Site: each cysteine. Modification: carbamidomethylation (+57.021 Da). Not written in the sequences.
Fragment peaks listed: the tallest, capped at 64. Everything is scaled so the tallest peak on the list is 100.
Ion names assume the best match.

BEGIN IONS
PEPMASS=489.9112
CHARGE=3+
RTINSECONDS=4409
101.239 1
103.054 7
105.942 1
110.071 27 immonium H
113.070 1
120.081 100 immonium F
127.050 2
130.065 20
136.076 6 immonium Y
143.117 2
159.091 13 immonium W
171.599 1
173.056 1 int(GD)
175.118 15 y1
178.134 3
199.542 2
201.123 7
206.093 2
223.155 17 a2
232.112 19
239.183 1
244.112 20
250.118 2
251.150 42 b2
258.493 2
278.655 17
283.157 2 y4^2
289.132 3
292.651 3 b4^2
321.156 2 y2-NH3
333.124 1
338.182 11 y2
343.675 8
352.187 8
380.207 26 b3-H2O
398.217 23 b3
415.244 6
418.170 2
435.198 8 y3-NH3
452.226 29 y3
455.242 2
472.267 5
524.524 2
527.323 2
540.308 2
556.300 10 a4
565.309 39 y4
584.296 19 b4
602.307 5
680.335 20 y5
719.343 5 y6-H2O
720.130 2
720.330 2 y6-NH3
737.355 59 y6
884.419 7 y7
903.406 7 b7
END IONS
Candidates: {"HLFWFGDLNYR": "secure"}
Mods: none
Chemical formula: C72H94N18O16
Calculated monoisotopic mass: 1466.7095 Da
Measured neutral mass: 1466.712 Da
Order not fixed by the main ion series: H1-L2

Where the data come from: Sample source (organism): Homo sapiens. Sample details: extract: diGly (K-epsilon-GG) ubiquitin remnant enrichment; method: triplex SILAC (light/medium/heavy), basic reversed-phase fractionation, Q Exactive; silac mix: light lenalidomide 1 uM, medium lenalidomide 0.1 uM, heavy DMSO; fraction: 1. The peptide ions were fragmented by HCD.